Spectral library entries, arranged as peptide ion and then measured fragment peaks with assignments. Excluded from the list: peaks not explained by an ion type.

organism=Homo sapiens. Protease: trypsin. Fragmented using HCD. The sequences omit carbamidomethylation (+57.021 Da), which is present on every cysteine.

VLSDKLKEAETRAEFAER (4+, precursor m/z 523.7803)
120.080 6 F immonium
173.091 5 int(EA-CO)
173.128 5 int(LS-CO)
175.118 25 y(1)
185.164 55 a(2)
201.086 3 int(EA)
201.122 4 int(LS)
213.158 14 b(2)
242.185 5 int(KL)
244.128 12 int(DK)
298.138 3 int(LSD-H2O)
313.150 6 int(SDK-H2O)
316.148 3 int(LSD)
331.159 9 int(SDK)
357.211 4 int(DKL)
444.243 20 int(LSDK)
490.248 48 y(8)^2
554.772 6 y(9)^2
559.966 24 y(14)^3
590.288 36 y(10)^2
598.308 12 y(15)^3
627.318 92 y(16)^3
645.804 7 y(11)-H2O^2
651.307 3 y(5)
654.809 67 y(11)^2
665.013 53 y(17)^3
710.344 7 y(12)-NH3^2
718.856 100 y(12)^2
722.341 7 y(6)
766.887 5 y(13)-NH3^2
775.398 88 y(13)^2
839.446 15 y(14)^2
896.960 11 y(15)^2
940.473 11 y(16)^2
Estimated probability: 0.99

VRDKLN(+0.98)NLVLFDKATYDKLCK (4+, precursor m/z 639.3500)
120.081 47 b(2)-NH3^2
129.102 100 y(1)-H2O
130.086 18 y(1)-NH3
136.076 37 Y immonium
147.113 16 y(1)
173.093 3 int(AT)
185.165 23 int(LV-CO)
200.139 6 int(KA)
213.160 13 int(LV)
228.134 10 int(NL)
229.118 4 int(LN(+0.98))
230.078 4 int(N(+0.98)N)
239.151 5 b(2)-NH3
244.129 13 int(DK)
256.178 3 b(2)
290.116 3 y(2)-NH3
297.691 6 b(5)-H2O^2
307.144 27 y(2)
327.201 5 int(NLV)
354.180 3 b(3)-NH3
364.210 21 b(6)^2
371.205 13 b(3)
412.225 4 b(7)-H2O^2
412.718 12 b(7)-NH3^2
420.226 5 y(3)
469.258 4 b(8)-NH3^2
477.776 4 b(8)^2
499.295 5 b(4)
518.296 3 b(9)-H2O^2
548.321 6 y(4)
563.799 5 y(9)^2
575.333 4 b(10)-NH3^2
594.368 4 b(5)-H2O
612.386 13 b(5)
621.311 11 y(10)^2
663.353 7 y(5)
694.842 4 y(11)^2
695.347 4 y(11)^2 M+1
727.403 15 b(6)
751.386 17 y(12)^2
770.443 4 b(13)-NH3^2
824.427 5 b(7)-NH3
826.407 13 y(6)
927.459 16 y(7)
998.486 10 y(8)
Estimated probability: 0.95

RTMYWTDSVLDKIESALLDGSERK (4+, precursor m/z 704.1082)
129.101 18 y(1)-H2O
136.075 23 Y immonium
159.091 33 W immonium
217.080 7 int(TD)
244.128 11 int(DK)
260.147 6 y(4)^2
272.160 4 int(SAL)
288.657 12 y(5)^2
303.212 7 y(2)
346.171 12 y(6)^2
357.211 6 int(LDK)
369.671 7 b(5)^2
389.194 8 b(3)
402.712 11 y(7)^2
470.298 5 int(LDKI)
512.221 7 b(8)-H2O^2
519.286 6 y(4)
524.263 9 a(4)
552.256 35 b(4)
576.307 57 y(5)
673.326 4 y(6)-H2O
674.309 4 y(6)-NH3
691.333 100 y(6)
723.397 12 y(13)^2
738.333 28 b(5)
780.914 7 y(14)^2
804.417 40 y(7)
805.404 10 b(13)^2
837.457 4 y(15)^2
839.384 11 b(6)
869.926 8 b(14)^2
870.429 11 b(14)^2 M+1
904.435 11 b(15)-H2O^2
917.507 13 y(8)
939.949 14 b(16)-H2O^2
948.964 7 b(16)^2
954.406 26 b(7)
1023.438 12 b(8)-H2O
1041.436 14 b(8)
1075.577 10 y(10)
1140.506 21 b(9)
1204.616 14 y(11)
1253.590 25 b(10)
1317.705 12 y(12)
1368.620 27 b(11)
Estimated probability: 0.99

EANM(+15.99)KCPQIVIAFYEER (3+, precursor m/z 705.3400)
101.071 6 Q immonium
102.055 10 a(1)
112.087 7 R-NH3 immonium
120.081 82 F immonium
133.042 9 C(cam) immonium
136.075 63 Y immonium
157.133 15 int(IA-CO)
158.091 7 y(1)-NH3
173.092 9 a(2)
175.118 84 y(1)
183.077 6 b(2)-H2O
185.128 8 int(IA)
185.165 44 int(IV-CO)
198.123 8 int(PQ-CO)
201.085 6 b(2)
213.159 18 int(IV)
226.118 75 int(PQ)
262.085 5 int(NM(+15.99))
287.132 6 a(3)
293.111 8 int(YE)
297.118 27 b(3)-H2O
304.160 52 y(2)
339.201 8 int(PQI)
366.641 7 b(6)-H2O^2
386.148 6 int(CPQ)
444.153 21 b(4)-H2O
479.197 10 b(8)-H2O^2
488.202 7 b(8)^2
579.245 6 y(4)-NH3
596.267 27 y(4)
732.275 45 b(6)-H2O
743.333 60 y(5)
750.285 7 b(6)
814.367 97 y(6)
927.455 100 y(7)
957.392 9 b(8)-H2O
975.402 8 b(8)
1026.525 50 y(8)
1139.607 8 y(9)
Estimated probability: 0.99